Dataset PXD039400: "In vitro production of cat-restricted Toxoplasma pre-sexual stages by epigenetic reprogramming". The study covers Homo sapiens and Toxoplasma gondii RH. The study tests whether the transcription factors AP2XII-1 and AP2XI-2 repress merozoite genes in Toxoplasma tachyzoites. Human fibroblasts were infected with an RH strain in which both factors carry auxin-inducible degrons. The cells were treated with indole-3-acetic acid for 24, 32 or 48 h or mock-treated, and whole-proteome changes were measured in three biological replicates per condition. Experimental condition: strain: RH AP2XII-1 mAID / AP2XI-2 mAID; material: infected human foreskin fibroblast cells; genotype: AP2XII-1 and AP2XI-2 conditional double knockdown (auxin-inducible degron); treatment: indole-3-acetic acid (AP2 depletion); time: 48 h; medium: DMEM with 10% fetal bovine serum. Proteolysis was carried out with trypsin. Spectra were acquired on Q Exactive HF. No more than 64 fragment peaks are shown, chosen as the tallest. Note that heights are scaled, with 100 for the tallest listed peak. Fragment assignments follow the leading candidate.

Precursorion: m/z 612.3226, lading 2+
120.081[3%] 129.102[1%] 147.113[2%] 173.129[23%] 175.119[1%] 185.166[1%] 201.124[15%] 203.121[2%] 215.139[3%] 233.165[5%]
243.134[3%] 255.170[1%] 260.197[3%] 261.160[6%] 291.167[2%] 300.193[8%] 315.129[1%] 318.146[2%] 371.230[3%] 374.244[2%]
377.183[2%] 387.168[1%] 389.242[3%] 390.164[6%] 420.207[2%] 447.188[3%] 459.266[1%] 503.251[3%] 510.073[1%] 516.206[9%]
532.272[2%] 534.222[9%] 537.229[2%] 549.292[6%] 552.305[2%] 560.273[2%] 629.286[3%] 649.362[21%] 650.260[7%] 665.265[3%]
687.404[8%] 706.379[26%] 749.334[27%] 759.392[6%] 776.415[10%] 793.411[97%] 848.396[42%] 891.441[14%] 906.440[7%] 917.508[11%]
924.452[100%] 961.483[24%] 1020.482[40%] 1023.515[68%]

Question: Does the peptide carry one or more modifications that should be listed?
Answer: Nope.

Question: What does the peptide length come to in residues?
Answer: 11 residues long.

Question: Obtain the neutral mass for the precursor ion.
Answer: 1222.631 Da, i.e. (m/z − 1.00728) × 2.

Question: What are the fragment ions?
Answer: 147.113: y(1) +K, 260.197: y(2) +L, 389.242: y(3) +E, 552.305: y(4) +Y, 649.362: y(5) +P, 706.379: y(6) +G, 793.411: y(7) +S, 924.452: y(8) +M, 1023.515: y(9) +V, 201.124: b(2) +SL, 300.193: b(3) +V, 129.102: y(1)-H2O, 371.230: y(3)-H2O, 906.440: y(8)-H2O, 173.129: a(2), 215.139: internal-EL-CO, 243.134: internal-EL, 318.146: internal-GPY, 390.164: internal-PYE, 447.188: internal-GPYE, 503.251: internal-PYEL

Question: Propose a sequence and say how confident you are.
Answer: SLVMSGPYELK [confident, 99%]

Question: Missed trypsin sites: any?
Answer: It has none.

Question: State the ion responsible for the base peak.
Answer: m/z: 924.452 | Ion: y(8) | Description: the last 8 residues (MSGPYELK), charge 1+

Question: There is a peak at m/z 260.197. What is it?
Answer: The peak at m/z 260.197 is the ion y(2), which here means the last 2 residues (LK), charge 1+.